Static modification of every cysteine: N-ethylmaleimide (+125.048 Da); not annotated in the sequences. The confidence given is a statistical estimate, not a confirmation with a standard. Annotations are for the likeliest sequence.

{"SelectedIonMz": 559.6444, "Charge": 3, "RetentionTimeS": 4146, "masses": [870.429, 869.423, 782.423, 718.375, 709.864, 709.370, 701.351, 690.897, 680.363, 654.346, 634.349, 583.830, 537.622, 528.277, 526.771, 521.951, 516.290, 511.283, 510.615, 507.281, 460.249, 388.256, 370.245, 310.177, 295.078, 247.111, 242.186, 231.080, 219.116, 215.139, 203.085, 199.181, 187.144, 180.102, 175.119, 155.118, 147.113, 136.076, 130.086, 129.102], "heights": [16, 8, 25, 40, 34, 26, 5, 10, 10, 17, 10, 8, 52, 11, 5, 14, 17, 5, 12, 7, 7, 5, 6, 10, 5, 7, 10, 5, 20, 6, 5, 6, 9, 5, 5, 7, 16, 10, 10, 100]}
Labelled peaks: 147.113 -> y1; 388.256 -> y3; 680.363 -> y5; 654.346 -> y10²⁺; 718.375 -> y11²⁺; 782.423 -> y12²⁺; 521.951 -> y12³⁺; 242.186 -> b2; 370.245 -> b3; 129.102 -> y1-H2O; 130.086 -> y1-NH3; 460.249 -> y7-NH3²⁺; 709.370 -> y11-H2O²⁺; 709.864 -> y11-NH3²⁺; 136.076 -> immonium Y
Candidates: {"IKQLEEQKYELQK": "very strong, 99%"}
Modified residues: none | Chemical formula: C75H125N19O24 | Error: -1.9 ppm | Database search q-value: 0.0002 | Protein match: E3 ubiquitin-protein ligase Bre1 (Bre1, Q9VRP9) | Location: 749-761 | Species: Drosophila melanogaster | Precursor neutral mass: 1675.911 Da | Order not shown by the fragments: L4-K8, Y9-E10, L11-Q12

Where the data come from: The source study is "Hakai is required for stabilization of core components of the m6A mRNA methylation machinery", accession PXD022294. Sample species: Drosophila melanogaster. Sample details: strain: S2R+; material: cells; genotype: control knockdown (lacZ dsRNA). Protease used: trypsin. Acquisition details: instrument Q Exactive Plus, fragmentation HCD.